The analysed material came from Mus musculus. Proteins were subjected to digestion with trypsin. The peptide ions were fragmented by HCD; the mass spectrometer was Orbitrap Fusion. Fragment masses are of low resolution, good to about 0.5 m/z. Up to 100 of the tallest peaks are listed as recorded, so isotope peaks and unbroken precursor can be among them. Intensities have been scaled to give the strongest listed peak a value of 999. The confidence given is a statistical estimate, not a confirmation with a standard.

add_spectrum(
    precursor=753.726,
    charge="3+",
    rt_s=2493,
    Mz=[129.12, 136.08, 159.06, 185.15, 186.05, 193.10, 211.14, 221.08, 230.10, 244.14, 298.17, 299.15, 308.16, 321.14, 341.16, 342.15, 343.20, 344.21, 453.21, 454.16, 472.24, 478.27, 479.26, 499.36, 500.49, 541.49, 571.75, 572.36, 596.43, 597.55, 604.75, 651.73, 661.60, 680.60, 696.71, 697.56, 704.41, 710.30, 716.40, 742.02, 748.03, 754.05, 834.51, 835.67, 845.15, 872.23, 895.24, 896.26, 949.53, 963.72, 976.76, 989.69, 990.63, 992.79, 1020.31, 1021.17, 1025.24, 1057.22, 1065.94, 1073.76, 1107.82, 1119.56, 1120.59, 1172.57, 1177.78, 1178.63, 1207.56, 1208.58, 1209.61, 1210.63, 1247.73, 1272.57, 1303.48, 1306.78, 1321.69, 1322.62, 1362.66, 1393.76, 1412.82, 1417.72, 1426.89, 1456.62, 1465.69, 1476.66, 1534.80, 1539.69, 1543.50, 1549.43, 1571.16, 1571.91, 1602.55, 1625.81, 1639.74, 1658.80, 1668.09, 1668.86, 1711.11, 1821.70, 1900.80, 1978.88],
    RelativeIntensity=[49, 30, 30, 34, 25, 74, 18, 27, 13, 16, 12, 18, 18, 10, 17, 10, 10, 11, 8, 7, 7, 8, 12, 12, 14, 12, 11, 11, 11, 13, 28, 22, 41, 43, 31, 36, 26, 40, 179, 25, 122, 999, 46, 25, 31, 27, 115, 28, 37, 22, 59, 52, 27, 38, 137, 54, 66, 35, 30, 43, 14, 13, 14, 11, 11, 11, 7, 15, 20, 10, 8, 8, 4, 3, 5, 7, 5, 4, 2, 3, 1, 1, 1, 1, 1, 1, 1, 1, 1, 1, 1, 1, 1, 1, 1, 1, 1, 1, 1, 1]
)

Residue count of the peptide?
It contains 22 residues.

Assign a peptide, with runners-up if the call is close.
LPASNTSLLDKDGIFAHSASSK
Probability: 99%
Runners-up: none close

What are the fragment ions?
| m/z | ion |
|---|---|
| 716.40 | y21^3+ |
| 748.03 | p-H2O^3+ |
| 193.10 | b2-H2O |
| 1025.24 | y20^2+ |
| 989.69 | y19^2+ |
| 129.12 | y1-H2O |
| 834.51 | y8 |
| 1073.76 | y21^2+ |
| 1057.22 | b21^2+ |
| 185.15 | b4^2+ |
| 704.41 | b14-H2O^2+ |
| 835.67 | y8 iso1 |
| 211.14 | b2 |
| 341.16 | a4 |
| 1119.56 | y11 |
| 479.26 | y5 |
| 344.21 | y7^2+ |
| 321.14 | y3 |
| 1247.73 | y12 |
| 1362.66 | y13 |